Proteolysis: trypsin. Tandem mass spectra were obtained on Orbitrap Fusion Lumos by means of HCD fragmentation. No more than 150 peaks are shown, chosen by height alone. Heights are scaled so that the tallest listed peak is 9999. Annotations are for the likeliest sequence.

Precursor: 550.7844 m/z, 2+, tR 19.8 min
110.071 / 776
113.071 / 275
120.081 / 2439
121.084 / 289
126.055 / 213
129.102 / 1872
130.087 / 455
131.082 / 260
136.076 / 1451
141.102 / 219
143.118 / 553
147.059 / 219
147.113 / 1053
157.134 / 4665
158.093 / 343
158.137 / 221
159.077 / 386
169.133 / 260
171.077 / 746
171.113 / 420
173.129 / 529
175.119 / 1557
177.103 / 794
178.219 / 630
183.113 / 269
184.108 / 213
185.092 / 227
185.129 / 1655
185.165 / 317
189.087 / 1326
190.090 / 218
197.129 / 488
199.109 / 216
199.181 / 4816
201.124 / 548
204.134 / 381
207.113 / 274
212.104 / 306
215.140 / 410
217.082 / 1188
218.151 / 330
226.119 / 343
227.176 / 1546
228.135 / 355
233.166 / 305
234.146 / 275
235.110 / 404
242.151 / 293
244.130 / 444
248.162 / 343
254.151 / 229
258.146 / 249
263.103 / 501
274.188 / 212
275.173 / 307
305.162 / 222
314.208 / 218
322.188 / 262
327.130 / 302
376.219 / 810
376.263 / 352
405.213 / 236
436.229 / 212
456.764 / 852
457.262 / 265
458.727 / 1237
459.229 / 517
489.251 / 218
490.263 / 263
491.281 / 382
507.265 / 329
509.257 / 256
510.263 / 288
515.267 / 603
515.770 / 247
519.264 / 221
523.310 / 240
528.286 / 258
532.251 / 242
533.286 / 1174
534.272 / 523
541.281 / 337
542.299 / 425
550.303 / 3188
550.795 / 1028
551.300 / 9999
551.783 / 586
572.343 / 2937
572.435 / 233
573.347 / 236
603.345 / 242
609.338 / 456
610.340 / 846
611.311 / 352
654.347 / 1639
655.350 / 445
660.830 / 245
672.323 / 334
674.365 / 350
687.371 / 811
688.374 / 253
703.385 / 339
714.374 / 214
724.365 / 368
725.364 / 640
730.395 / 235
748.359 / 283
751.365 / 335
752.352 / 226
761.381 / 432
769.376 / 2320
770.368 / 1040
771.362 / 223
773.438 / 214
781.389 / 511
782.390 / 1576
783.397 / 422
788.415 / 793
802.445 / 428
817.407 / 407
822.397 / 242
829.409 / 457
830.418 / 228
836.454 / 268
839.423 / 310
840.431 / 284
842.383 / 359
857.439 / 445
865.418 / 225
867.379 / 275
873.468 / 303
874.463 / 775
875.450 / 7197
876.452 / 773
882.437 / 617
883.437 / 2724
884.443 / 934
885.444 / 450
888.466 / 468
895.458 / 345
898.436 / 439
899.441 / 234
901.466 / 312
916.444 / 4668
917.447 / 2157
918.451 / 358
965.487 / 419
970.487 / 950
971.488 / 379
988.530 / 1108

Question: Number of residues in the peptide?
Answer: The peptide is 9 residues long.

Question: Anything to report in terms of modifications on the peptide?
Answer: None.

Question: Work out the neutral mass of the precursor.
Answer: Evaluating 2 × (m/z − 1.00728) gives 1099.554 Da.

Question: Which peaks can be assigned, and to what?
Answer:
- 147.113: y1 +K
- 248.162: y2 +T
- 491.281: y4 +DK
- 654.347: y5 +Y
- 769.376: y6 +D
- 916.444: y7 +F
- 458.727: y7^2+
- 515.267: y8^2+ +L
- 185.129: b2 +AL
- 129.102: y1-H2O
- 130.087: y1-NH3
- 751.365: y6-H2O
- 752.352: y6-NH3
- 898.436: y7-H2O
- 157.134: a2
- 120.081: imm. F
- 136.076: imm. Y
- 121.084: imm. F 13C
- 158.137: a2 13C
- 459.229: y7^2+ 13C
- 515.770: y8^2+ 13C
- 655.350: y5 13C
- 899.441: y7-H2O 13C
- 917.447: y7 13C
- 918.451: y7 13C2

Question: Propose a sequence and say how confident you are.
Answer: ALFDYDKTK (99%)

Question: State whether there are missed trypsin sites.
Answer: Cleavage was missed after K7, for a total of 1.

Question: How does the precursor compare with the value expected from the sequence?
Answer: Using the theoretical m/z of 550.7848, one obtains an error of -0.7 ppm.

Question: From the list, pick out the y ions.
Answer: y1, y2, y4, y5, y6, y7 and y8.

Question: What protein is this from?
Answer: Disks large homolog 4 (DLG4, P78352), residues 435 to 443 (not unique: other genes encoding it, 1).